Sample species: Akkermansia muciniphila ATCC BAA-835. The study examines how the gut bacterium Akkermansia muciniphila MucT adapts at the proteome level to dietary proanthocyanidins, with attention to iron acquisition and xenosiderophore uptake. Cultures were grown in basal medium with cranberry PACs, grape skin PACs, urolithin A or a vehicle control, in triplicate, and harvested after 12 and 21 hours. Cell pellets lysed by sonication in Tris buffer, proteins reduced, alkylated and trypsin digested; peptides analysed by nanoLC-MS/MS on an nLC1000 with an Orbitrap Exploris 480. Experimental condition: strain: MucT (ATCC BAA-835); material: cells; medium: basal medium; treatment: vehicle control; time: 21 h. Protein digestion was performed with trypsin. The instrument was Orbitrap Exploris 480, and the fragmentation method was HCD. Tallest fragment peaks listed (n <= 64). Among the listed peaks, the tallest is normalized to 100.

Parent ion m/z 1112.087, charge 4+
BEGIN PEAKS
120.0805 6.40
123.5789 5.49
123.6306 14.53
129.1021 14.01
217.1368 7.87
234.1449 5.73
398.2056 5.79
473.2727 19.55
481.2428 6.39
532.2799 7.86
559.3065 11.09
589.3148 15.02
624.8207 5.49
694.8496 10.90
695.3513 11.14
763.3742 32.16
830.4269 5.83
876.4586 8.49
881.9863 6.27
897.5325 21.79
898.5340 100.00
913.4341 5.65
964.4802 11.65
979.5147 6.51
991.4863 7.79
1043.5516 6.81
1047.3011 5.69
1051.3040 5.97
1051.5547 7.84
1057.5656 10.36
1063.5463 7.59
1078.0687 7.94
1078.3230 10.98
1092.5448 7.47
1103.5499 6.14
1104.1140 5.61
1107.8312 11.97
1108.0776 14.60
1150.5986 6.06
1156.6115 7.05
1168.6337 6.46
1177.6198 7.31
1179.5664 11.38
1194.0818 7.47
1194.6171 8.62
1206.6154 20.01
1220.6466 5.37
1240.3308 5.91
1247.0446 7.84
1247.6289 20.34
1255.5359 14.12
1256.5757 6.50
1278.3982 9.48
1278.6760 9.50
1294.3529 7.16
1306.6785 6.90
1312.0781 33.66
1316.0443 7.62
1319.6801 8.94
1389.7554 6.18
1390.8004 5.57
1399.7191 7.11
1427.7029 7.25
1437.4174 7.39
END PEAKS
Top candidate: MIQQIDHIGIAVKSLDATVPYYRDALGLGEPHIEEVPTQK (60%)
Neutral mass: 4444.319 Da
Fragment ions:
- y1-H2O, 129.1021
- a2, 217.1368
- y4, 473.2727
- y9-NH3^2, 532.2799
- y10^2, 589.3148
- y7, 830.4269
- b16^2, 881.9863
- b8, 979.5147
- b20-NH3^2, 1057.5656
- y9-NH3, 1063.5463
- precursor-NH3^4, 1107.8312
- precursor-NH3^4 iso1, 1108.0776
- y10, 1177.6198
- y21^2, 1206.6154
- b11, 1220.6466
- y22-NH3^2, 1247.6289
- y11, 1306.6785
- y25^2, 1399.7191